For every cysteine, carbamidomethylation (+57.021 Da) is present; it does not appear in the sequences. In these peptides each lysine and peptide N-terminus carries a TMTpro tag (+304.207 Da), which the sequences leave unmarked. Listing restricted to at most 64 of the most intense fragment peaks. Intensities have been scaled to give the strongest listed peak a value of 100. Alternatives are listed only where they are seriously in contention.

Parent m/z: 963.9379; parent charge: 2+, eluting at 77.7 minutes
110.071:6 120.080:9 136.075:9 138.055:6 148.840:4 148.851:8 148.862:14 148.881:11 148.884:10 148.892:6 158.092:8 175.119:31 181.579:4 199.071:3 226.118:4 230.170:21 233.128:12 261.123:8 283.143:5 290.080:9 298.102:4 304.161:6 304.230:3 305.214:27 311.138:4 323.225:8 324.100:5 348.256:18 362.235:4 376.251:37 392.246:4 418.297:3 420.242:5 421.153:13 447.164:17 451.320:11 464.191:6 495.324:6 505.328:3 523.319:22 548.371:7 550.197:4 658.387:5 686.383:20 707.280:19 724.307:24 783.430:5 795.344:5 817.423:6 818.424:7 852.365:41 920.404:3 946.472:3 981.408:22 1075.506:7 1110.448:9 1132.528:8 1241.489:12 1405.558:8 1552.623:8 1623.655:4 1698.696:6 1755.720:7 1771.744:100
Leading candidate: AFYMEEGAPYCER
Est. probability: 0.99
Monoisotopic mass: 1925.8613 Da
Precursor error: -0.0 ppm
Protein: PDZ and LIM domain protein 7 (Pdlim7, Q3TJD7)
Order not shown by the fragments: P9-Y10
Fragment assignments:
110.071 6 none
120.080 9 imm F
136.075 9 imm Y
138.055 6 none
148.840 4 none
148.851 8 none
148.862 14 none
148.881 11 none
148.884 10 none
148.892 6 none
158.092 8 y1-NH3
175.119 31 y1
181.579 4 none
199.071 3 none
226.118 4 internal GAP
230.170 21 none
233.128 12 internal PY-CO
261.123 8 internal PY
283.143 5 internal FY-CO
290.080 9 internal CE
298.102 4 none
304.161 6 y2
304.230 3 none
305.214 27 cleaved tag
311.138 4 internal FY
323.225 8 none
324.100 5 internal YC
348.256 18 a1
362.235 4 none
376.251 37 b1
392.246 4 none
418.297 3 none
420.242 5 none
421.153 13 internal PYC
447.164 17 y3-NH3
451.320 11 none
464.191 6 y3
495.324 6 a2
505.328 3 none
523.319 22 b2
548.371 7 none
550.197 4 internal PYCE
658.387 5 a3
686.383 20 b3
707.280 19 y5-NH3
724.307 24 y5
783.430 5 none
795.344 5 y6
817.423 6 b4
818.424 7 none
852.365 41 y7
920.404 3 none
946.472 3 b5
981.408 22 y8
1075.506 7 b6
1110.448 9 y9
1132.528 8 b7
1241.489 12 y10
1405.558 8 none
1552.623 8 none
1623.655 4 none
1698.696 6 none
1755.720 7 none
1771.744 100 none

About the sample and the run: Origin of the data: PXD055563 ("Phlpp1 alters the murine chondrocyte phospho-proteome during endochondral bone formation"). Sample origin: Mus musculus. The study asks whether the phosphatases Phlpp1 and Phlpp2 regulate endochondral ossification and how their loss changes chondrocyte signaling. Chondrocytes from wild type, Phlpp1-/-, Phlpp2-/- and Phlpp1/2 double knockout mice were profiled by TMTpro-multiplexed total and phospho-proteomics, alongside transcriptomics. The sample: material: chondrocytes; extract: total protein (unenriched); fraction: 09. Proteins were digested with trypsin. Source instrument: Orbitrap Fusion Lumos.